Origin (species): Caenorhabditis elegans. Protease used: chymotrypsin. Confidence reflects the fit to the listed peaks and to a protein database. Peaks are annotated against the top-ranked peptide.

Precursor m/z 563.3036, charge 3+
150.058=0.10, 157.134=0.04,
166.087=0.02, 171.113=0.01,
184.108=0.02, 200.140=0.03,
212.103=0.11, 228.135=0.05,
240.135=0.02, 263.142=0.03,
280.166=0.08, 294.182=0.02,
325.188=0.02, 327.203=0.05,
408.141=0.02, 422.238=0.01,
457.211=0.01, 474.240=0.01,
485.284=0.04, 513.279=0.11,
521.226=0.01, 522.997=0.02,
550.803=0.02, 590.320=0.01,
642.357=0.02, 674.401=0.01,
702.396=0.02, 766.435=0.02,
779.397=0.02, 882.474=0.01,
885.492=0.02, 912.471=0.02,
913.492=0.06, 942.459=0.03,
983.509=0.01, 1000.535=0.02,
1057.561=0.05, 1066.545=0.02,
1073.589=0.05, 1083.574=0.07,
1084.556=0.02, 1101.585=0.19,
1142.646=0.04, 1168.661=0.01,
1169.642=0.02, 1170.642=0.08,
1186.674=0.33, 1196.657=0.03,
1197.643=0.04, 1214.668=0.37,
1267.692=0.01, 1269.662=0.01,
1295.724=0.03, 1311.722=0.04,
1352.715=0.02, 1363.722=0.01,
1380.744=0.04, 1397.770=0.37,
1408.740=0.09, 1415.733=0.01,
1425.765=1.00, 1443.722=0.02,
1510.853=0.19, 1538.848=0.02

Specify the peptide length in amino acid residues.
14 residues in total.

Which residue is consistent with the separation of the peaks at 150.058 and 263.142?
The spacing comes out at 113.084. That corresponds to leucine or isoleucine (L/I), residue mass 113.084.

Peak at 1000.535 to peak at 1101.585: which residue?
Observed difference: 101.050. Matching residue: threonine (T). Residue mass: 101.048.

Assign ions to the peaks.
150.058  y1
184.108  b3-NH3^2
200.140  int LN-CO
212.103  int PN
228.135  int LN
263.142  y2
325.188  int LPN
457.211  y4-NH3
474.240  y4
485.284  a4
513.279  b4
702.396  int PRYATL
766.435  b6
912.471  b7-NH3
983.509  b8-NH3
1000.535  b8
1073.589  a9
1083.574  b9-H2O
1084.556  b9-NH3
1101.585  b9
1186.674  a10
1196.657  b10-H2O
1197.643  b10-NH3
1214.668  b10
1311.722  b11
1397.770  a12
1408.740  b12-NH3
1425.765  b12
1510.853  a13
1538.848  b13

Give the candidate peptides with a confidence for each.
RLNEPRYATLPNIM
Certainty: 99%

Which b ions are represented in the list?
b4, b6, b8, b9, b10, b11, b12 and b13.

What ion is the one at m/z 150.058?
The m/z 150.058 peak is y1, meaning the last residue (M), charge 1+.

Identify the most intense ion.
The ion at m/z 1425.765 is b12, corresponding to the first 12 residues (RLNEPRYATLPN), charge 1+.